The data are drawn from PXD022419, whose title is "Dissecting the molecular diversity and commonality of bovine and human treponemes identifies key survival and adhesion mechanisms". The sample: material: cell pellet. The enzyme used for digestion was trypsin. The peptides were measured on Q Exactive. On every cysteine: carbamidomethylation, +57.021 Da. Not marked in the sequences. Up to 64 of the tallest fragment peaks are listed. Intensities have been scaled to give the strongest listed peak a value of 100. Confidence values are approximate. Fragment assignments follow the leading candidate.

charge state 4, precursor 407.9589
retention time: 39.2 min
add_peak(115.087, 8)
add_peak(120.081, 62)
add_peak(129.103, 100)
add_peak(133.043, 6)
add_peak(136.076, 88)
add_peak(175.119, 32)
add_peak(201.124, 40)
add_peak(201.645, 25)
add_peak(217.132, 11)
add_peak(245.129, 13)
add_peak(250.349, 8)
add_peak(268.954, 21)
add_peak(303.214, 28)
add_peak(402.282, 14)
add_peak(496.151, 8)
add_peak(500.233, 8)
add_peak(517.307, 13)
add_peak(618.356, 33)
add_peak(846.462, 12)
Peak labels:
175.119	y1+
303.214	y2+
402.282	y3+
201.645	y3++
517.307	y4+
618.356	y5+
846.462	y7+
133.043	a1+
217.132	PF-CO internal
245.129	PF internal
120.081	imm. F
136.076	imm. Y
Leading candidate: CSKPFYDITDVKR
Match confidence: high, 99%
Mods: only the fixed ones | Theoretical neutral mass: 1627.8028 Da | Explained intensity: 64% | Cleavages seen: 6 of 12 | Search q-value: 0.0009 | Source protein: Uncharacterized protein (HMPREF9195_01401, A0AA87TEQ8) | Stretches of unproven order: C1-Y6, D7-I8